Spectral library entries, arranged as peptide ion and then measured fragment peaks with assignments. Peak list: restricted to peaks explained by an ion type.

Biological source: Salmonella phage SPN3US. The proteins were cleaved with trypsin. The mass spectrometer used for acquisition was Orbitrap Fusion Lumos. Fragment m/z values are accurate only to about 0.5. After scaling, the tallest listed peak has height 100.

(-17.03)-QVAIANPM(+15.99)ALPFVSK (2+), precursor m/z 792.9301
120.2|19.17 imm(F)
129.1|23.10 y1-H2O
147.2|18.90 y1
234.2|40.11 y2
254.2|13.73 a3
282.2|26.64 b3
316.3|34.28 y3-NH3
333.3|16.15 y3
395.3|73.73 b4
466.3|28.78 b5
503.6|82.37 y9 2+
560.5|15.08 y10 2+
577.4|100.00 y5
690.5|14.38 y6
761.4|18.68 y7
1005.6|38.11 y9
Reliability: 99%

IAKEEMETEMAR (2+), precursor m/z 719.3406
157.1|25.68 a2 or y1-H2O
175.1|40.26 y1
185.0|18.43 b2
246.1|15.72 y2
313.2|15.98 b3
377.2|26.33 y3
424.3|15.68 b4-H2O
442.2|48.36 b4
506.2|14.22 y4
571.3|15.09 b5
607.2|37.70 y5
627.3|71.15 y10 2+
662.8|30.50 y11 2+
710.5|63.75 parent-H2O 2+
736.2|40.77 y6
867.3|63.34 y7
996.4|100.00 y8
1125.3|96.64 y9
1126.4|14.01 y9 13C
1253.4|15.14 y10
Reliability: 99%

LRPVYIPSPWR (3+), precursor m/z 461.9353
136.2|23.00 imm(Y)
157.2|15.30 y1-H2O
175.2|17.13 y1
229.6|8.50 y3 2+
270.3|10.09 b2
315.3|10.08 b5 2+
321.8|20.07 y5 2+
361.3|5.91 y2
438.4|5.94 a4
441.3|11.74 y3-NH3
458.3|37.21 y3
466.4|24.45 b4
545.3|24.95 y4
624.3|18.69 y5-H2O
625.3|6.84 y5-H2O 13C
629.4|96.68 b5
630.3|16.49 b5 13C
642.3|100.00 y5
643.3|17.61 y5 13C
742.4|17.02 b6
Reliability: 99%